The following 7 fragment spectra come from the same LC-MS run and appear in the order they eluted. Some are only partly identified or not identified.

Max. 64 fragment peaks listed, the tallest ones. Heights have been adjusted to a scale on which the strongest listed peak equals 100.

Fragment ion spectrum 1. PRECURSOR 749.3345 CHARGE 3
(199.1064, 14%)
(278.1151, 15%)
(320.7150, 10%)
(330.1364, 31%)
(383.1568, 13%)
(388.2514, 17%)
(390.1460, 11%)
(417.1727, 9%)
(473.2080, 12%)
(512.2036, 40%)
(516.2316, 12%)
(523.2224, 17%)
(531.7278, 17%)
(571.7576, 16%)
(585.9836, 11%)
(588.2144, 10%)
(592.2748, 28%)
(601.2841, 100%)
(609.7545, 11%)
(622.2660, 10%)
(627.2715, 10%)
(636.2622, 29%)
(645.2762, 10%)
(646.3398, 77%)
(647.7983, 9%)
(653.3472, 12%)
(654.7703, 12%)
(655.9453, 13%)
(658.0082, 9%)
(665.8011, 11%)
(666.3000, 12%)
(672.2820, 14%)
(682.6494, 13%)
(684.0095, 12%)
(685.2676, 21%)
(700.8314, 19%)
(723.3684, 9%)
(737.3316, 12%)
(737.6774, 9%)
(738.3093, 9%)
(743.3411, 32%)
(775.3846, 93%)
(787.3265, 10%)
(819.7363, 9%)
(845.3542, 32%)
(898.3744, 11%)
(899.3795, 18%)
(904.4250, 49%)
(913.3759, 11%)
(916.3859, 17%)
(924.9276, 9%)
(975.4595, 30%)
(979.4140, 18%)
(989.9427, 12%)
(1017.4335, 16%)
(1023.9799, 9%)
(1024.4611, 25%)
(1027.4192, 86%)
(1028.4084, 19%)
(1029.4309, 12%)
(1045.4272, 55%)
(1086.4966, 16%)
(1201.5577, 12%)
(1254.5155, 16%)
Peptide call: EAAEEKEEEPEAEEEEVAAK, probability 90%
Precursor mass error: +2.6 ppm
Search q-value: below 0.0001
Residues whose order the peaks leave open: E1-E8, P10-E11, A18-K20
Marked peaks: 383.16 [b4-H2O] | 388.25 [y4] | 512.20 [b5-H2O] | 516.23 [internal EEKE] | 523.22 [b9++] | 592.27 [y11-H2O++] | 601.28 [y11++] | 627.27 [b11-H2O++] | 636.26 [b11++] | 646.34 [y6] | 665.80 [y12++] | 666.30 [y12++ M+1] | 685.27 [internal PEAEEE] | 743.34 [precursor-H2O+++] | 775.38 [y7] | 898.37 [b8-H2O] | 899.38 [b8-NH3] | 904.43 [y8] | 916.39 [b8] | 975.46 [y9] | 979.41 [b17++] | 1017.43 [a9] | 1027.42 [b9-H2O] | 1028.41 [b9-NH3] | 1045.43 [b9] | 1086.50 [y10-H2O] | 1201.56 [y11] | 1254.52 [b11-NH3]

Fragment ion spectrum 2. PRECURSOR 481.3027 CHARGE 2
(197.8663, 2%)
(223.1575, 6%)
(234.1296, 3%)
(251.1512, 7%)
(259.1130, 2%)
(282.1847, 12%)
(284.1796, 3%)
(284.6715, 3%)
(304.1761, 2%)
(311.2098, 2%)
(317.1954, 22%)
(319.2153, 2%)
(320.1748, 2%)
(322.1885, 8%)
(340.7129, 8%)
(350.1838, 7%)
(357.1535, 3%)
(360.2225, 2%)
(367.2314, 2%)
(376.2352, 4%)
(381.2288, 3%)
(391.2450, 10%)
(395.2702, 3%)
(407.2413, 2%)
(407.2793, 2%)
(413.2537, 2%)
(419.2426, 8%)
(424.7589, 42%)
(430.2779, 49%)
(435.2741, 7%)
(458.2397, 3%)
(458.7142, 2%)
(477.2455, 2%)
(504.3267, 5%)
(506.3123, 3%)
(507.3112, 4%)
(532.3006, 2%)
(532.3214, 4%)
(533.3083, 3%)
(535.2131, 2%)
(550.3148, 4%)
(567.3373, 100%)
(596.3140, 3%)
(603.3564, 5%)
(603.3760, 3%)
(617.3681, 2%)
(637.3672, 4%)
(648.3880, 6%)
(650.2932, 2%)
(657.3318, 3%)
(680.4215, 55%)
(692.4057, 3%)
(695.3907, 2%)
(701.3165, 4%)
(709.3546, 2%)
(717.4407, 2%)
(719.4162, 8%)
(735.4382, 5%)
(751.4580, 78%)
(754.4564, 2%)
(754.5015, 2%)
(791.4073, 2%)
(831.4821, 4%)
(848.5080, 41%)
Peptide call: LPALHIAAR, probability 99%
Precursor mass error: +4.1 ppm
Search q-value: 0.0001
Residues whose order the peaks leave open: A7-R9
Marked peaks: 223.16 [internal LH-CO] | 251.15 [internal LH] | 282.18 [b3] | 317.20 [y3] | 322.19 [internal ALH] | 340.71 [y6++] | 376.24 [y7++] | 395.27 [b4] | 413.25 [y4-NH3] | 419.24 [internal PALH] | 424.76 [y8++] | 430.28 [y4] | 435.27 [internal ALHI] | 504.33 [a5] | 532.32 [b5] | 550.31 [y5-NH3] | 567.34 [y5] | 680.42 [y6] | 751.46 [y7] | 831.48 [y8-NH3] | 848.51 [y8]

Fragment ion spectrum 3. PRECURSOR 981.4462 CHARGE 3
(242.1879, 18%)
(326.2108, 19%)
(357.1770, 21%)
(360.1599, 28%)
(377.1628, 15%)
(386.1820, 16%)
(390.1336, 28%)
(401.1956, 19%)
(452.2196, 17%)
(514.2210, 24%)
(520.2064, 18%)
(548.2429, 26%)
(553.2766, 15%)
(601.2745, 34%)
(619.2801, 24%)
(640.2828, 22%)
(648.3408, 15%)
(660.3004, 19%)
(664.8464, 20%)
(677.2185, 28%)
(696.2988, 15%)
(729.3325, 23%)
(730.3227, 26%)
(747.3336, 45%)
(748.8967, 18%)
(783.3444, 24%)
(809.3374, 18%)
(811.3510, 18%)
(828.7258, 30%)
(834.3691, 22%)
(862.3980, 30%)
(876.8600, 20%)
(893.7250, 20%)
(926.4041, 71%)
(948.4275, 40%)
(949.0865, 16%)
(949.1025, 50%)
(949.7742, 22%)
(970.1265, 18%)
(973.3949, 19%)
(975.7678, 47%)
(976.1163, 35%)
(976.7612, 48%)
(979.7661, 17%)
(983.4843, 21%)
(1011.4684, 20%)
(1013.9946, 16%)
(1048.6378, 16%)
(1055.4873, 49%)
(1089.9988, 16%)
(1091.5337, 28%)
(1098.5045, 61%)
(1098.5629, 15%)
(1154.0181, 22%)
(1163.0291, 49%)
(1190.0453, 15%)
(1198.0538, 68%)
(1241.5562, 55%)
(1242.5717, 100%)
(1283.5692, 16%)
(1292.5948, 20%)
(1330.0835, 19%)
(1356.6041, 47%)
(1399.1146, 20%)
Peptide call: VMETSAQSSGDHQEQHVSVQEMQELK, probability 90%
Precursor mass error: -0.5 ppm
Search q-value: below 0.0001
Residues whose order the peaks leave open: G10-H16, S18-E21, M22-K26
Marked peaks: 242.19 [y2-H2O] | 357.18 [internal VQE] | 360.16 [b3] | 548.24 [b5] | 601.27 [b6-H2O] | 619.28 [b6] | 648.34 [y5] | 729.33 [b7-H2O] | 747.33 [b7] | 834.37 [b8] | 876.86 [b16++] | 926.40 [b17++] | 948.43 [y25+++] | 975.77 [precursor-NH3+++] | 1011.47 [y17++] | 1090.00 [y19-NH3++] | 1091.53 [y9] | 1098.50 [y19++] | 1154.02 [y20-NH3++] | 1198.05 [y21++] | 1241.56 [y22++] | 1283.57 [y23-NH3++] | 1356.60 [y24++]

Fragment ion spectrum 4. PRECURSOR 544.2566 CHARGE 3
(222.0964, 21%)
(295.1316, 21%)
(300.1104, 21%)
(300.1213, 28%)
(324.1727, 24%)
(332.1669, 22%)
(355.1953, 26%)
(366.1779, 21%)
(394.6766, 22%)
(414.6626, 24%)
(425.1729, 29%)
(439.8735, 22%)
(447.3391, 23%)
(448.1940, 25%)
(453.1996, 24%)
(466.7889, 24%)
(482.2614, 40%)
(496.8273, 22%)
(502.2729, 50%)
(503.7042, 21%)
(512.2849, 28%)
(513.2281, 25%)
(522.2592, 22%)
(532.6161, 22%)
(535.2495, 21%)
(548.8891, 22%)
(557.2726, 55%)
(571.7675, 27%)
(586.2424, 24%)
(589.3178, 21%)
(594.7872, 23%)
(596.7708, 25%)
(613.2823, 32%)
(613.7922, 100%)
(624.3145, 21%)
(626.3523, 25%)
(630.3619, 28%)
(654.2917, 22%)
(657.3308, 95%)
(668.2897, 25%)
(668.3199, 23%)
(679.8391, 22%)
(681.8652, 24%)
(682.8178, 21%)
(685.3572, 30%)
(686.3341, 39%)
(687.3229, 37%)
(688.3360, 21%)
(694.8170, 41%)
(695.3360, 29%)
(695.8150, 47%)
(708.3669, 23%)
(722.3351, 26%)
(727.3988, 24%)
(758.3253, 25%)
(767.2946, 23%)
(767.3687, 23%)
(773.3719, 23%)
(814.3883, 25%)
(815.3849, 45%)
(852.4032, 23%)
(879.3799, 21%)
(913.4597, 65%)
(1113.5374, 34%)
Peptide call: GEMSLAEVQC[Propionamide]HLDK, probability 90%
Precursor mass error: -0.7 ppm
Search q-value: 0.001
Residues whose order the peaks leave open: G1-M3, S4-L5, A6-E7, H11-K14
Marked peaks: 512.28 [y4] | 557.27 [y9++] | 657.33 [y11++] | 668.32 [y5-H2O] | 686.33 [y5] | 814.39 [y6] | 913.46 [y7] | 1113.54 [y9]

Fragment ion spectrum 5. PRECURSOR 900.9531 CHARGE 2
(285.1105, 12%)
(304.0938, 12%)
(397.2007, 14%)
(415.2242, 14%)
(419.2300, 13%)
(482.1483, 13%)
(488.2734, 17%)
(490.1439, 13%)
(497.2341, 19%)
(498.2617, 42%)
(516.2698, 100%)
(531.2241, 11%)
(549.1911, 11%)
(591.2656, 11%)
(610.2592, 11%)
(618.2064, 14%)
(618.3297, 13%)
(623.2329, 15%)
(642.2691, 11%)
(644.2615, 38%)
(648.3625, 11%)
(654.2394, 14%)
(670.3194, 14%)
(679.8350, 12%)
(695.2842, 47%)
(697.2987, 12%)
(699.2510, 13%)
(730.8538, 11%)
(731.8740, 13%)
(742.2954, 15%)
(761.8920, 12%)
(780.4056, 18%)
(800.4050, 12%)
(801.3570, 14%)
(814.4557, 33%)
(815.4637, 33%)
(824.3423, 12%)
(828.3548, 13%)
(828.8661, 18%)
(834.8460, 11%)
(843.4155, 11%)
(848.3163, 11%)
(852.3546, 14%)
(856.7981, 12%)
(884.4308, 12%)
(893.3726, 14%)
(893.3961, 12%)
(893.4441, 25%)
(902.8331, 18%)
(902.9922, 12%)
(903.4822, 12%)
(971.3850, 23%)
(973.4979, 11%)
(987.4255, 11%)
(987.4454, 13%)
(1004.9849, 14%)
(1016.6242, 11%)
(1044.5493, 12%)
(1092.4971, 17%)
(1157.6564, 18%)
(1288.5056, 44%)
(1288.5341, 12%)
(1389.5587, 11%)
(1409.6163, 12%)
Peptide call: AGDREDITEPAIC[Propionamide]ALR, probability 60%; other, probability 40%
Marked peaks: 516.27 [y4-NH3] | 644.26 [b6] | 814.46 [y7] | 815.46 [y7 M+1] | 987.45 [b9] | 1044.55 [y9] | 1157.66 [y10]

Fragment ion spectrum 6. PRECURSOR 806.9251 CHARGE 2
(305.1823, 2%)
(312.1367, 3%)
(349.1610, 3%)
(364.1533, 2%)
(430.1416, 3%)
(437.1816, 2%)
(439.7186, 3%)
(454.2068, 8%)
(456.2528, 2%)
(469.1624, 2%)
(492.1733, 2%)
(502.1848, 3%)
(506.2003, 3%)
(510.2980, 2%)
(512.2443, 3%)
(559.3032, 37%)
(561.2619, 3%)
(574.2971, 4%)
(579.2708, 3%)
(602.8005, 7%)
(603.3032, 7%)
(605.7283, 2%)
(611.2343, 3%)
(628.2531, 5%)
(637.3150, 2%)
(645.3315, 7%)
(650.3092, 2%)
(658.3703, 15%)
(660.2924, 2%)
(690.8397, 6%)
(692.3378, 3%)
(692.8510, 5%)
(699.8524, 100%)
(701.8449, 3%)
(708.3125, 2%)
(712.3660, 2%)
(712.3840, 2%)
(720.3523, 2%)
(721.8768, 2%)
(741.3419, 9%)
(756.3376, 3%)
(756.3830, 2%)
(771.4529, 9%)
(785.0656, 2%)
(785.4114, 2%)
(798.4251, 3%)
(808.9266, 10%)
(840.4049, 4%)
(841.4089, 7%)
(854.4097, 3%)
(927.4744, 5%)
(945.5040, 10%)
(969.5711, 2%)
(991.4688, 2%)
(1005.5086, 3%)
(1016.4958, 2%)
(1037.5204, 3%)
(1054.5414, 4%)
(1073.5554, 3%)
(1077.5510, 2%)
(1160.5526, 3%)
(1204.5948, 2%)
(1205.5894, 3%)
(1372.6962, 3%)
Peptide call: TLPGGNQC[Propionamide]IVPIC[Propionamide]R, probability 99%
Precursor mass error: +8.1 ppm
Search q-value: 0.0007
Residues whose order the peaks leave open: P3-N6, P11-I12, C13-R14
Marked peaks: 349.16 [y2] | 454.21 [internal PGGNQ] | 559.30 [y4] | 628.25 [internal PGGNQC[Propionamide]] | 658.37 [y5] | 699.85 [y12++] | 756.38 [y13++] | 771.45 [y6] | 945.50 [y7] | 1037.52 [b10-NH3] | 1054.54 [b10] | 1073.56 [y8]

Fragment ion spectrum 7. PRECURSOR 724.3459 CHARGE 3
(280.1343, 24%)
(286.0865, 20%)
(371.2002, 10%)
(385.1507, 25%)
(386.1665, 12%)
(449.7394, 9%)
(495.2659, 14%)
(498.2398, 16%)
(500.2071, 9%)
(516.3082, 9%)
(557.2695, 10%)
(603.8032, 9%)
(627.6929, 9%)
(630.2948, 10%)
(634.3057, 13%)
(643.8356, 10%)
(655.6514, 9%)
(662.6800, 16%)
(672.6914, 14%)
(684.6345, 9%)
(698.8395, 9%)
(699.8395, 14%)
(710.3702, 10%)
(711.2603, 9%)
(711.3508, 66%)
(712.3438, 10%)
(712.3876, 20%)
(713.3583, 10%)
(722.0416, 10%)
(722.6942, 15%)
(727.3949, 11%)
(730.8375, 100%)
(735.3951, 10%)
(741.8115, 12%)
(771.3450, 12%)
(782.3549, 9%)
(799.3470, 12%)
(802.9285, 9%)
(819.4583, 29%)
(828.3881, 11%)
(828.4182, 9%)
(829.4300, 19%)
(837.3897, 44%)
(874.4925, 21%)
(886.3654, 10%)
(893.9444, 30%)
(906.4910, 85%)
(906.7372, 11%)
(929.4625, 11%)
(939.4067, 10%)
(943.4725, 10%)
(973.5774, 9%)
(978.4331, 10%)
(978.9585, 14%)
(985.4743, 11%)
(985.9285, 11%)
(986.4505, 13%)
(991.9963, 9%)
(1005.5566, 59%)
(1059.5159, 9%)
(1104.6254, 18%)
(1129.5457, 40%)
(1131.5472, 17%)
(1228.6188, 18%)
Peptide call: [Gln->pyro-Glu]-QC[Propionamide]VINVPSLC[Propionamide]GM[Oxidation]DHTEKR, probability 60%; other, probability 40%
Marked peaks: 286.09 [b2] | 385.15 [b3] | 498.24 [b4] | 698.84 [y12-CH4SO++] | 711.35 [b6] | 730.84 [y12++] | 828.39 [y14-H2O++] | 837.39 [y14++] | 893.94 [y15++] | 943.47 [y16++]

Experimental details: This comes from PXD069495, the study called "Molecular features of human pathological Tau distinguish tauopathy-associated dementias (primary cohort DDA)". The sample derives from Homo sapiens. Conditions of this sample: material: cerebral cortex; clinical group: Alzheimer disease; extract: sarkosyl-insoluble fraction. Digestion of the proteins employed trypsin. Recorded on timsTOF Pro.